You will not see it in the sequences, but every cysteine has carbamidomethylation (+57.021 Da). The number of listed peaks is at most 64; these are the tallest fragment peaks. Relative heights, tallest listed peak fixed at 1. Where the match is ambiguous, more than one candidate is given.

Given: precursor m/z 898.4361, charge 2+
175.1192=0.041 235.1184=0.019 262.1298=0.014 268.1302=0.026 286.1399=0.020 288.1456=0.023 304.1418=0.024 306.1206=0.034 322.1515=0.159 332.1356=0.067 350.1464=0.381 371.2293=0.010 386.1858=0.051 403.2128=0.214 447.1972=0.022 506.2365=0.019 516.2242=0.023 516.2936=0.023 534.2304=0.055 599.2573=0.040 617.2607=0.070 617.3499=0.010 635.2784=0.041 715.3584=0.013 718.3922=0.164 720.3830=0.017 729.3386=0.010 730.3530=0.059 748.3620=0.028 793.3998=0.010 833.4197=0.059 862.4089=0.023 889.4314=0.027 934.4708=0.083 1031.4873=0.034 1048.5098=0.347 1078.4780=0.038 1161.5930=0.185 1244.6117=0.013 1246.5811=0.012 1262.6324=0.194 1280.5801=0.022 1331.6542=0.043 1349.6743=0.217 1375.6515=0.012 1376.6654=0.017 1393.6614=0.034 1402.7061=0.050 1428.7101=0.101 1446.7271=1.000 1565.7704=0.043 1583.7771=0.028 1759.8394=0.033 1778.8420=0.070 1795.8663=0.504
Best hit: [-17.0265]-QTHPSTINTDTTIPMR
Conf.: 0.99
Chemical formula: C75H122N22O27S
Calculated mass: 1794.8570 Da
Source protein: 116 kDa U5 small nuclear ribonucleoprotein component (LOC113494621, A0A7E5VKK1)
Species: Trichoplusia ni
Measured neutral mass: 1794.858 Da
Order not fixed by the main ion series: Q1-T2, P14-M15
Explained peaks: 1446.7271: y(13); 1795.8663: precursor; 350.1464: b(3); 1048.5098: y(9); 1349.6743: y(12); 403.2128: y(3); 1262.6324: y(11); 1161.5930: y(10); 718.3922: y(6); 322.1515: a(3); 1428.7101: y(13)-H2O; 934.4708: y(8); 332.1356: b(3)-H2O; 833.4197: y(7); 730.3530: b(7)-H2O; 534.2304: b(5); 386.1858: y(3)-NH3; 1331.6542: y(12)-H2O; 1565.7704: y(14)-H2O; 635.2784: b(6); 175.1192: y(1); 1078.4780: b(10); 1031.4873: y(9)-NH3; 1393.6614: b(13); 1583.7771: y(14); 748.3620: b(7); 889.4314: precursor-H2O 2+; 268.1302: int PST-H2O; 516.2242: b(5)-H2O; 862.4089: b(8); 516.2936: y(4); 447.1972: b(4); 1280.5801: b(12); 286.1399: int PST; 506.2365: a(5); 235.1184: int HP; 1376.6654: b(13)-H2O 13C; 715.3584: y(13)-NH3 2+; 1375.6515: b(13)-H2O; 617.3499: y(5)

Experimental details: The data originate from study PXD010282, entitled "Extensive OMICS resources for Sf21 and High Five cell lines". Species in the dataset: Spodoptera frugiperda and Trichoplusia ni. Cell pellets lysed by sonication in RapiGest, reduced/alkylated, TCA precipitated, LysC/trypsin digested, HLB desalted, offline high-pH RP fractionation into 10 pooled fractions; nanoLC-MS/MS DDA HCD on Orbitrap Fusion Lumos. The digesting enzyme was trypsin. Note that fragments of known charge are reported as if singly charged.